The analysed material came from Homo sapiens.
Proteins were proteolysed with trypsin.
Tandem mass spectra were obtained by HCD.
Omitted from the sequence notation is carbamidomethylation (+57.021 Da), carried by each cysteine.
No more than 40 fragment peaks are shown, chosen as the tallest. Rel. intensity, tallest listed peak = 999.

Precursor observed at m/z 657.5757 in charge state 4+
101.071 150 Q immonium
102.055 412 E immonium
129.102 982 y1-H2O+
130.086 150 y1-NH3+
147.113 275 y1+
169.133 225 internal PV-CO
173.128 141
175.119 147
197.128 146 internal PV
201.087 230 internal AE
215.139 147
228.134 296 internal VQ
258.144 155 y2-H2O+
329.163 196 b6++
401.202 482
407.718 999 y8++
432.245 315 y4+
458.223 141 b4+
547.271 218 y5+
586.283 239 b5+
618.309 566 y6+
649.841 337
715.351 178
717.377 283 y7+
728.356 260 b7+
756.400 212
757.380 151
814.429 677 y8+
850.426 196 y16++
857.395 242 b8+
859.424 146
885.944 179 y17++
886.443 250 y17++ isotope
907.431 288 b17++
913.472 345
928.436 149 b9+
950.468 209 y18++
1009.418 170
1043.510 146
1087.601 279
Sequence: KDDVQAAEAEANKKDEAPVADGVEK [99%]
Explained intensity: 75%
Protein's organism: Homo sapiens
Neutral mass: 2626.274 Da